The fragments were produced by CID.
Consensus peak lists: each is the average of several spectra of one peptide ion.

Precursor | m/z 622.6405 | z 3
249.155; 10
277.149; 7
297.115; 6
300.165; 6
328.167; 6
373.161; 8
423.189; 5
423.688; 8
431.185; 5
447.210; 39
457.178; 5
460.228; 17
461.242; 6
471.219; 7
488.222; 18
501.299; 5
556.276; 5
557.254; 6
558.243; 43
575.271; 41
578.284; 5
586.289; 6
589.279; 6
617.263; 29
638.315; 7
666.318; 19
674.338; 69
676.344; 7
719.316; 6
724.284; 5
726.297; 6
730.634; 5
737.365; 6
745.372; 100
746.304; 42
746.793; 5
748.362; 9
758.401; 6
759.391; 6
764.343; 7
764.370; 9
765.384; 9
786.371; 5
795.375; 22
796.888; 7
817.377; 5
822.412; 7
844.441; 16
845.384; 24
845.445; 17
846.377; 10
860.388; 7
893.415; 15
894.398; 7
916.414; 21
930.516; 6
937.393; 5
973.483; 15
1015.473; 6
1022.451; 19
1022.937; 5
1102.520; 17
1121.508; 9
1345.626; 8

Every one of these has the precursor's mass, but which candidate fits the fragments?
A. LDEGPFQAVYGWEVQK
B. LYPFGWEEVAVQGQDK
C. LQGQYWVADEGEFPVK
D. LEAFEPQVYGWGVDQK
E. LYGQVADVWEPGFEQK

LYPFGWEEVAVQGQDK, choice B. Looking at matched b and y ions, we get 0 for A, 15 for B, 1 for C, 1 for D and 2 for E.

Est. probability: 99%
What each peak is: [(249.155, "a(2)"), (277.149, "b(2)"), (373.161, "y(3)-NH3"), (447.210, "y(4)"), (488.222, "int. PFGW"), (557.254, "y(5)-H2O"), (558.243, "y(5)-NH3"), (575.271, "y(5)"), (578.284, "b(5)"), (617.263, "int. PFGWE"), (674.338, "y(6)"), (745.372, "y(7)"), (746.304, "int. PFGWEE"), (764.370, "b(6)"), (786.371, "y(14)-H2O^2"), (795.375, "y(14)^2"), (844.441, "y(8)"), (845.445, "y(8) iso1"), (893.415, "b(7)"), (973.483, "y(9)"), (1022.451, "b(8)"), (1102.520, "y(10)"), (1121.508, "b(9)"), (1345.626, "y(12)")]